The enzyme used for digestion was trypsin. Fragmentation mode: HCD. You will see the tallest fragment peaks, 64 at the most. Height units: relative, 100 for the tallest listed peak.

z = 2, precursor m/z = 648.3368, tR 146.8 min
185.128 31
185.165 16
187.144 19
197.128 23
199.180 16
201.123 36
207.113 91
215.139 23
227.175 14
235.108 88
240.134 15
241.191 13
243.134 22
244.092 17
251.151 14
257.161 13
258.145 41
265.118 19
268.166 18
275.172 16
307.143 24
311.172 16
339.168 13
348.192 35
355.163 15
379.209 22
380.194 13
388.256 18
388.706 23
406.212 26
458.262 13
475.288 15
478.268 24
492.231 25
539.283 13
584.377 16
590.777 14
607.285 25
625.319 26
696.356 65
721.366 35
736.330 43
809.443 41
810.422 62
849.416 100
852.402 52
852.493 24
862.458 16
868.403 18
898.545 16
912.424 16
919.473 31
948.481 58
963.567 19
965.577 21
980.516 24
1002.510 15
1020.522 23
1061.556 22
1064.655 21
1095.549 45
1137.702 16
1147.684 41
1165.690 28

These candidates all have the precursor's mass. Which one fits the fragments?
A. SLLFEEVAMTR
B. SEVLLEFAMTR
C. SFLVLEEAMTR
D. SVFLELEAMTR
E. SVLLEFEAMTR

Best fit: C
Looking at matched b and y ions, we get 3 for A, 3 for B, 7 for C, 3 for D and 2 for E.

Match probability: 99%
Peak assignments:
mz,ion
607.285,y5
736.330,y6
849.416,y7
948.481,y8
1061.556,y9
235.108,b2
348.192,b3
207.113,a2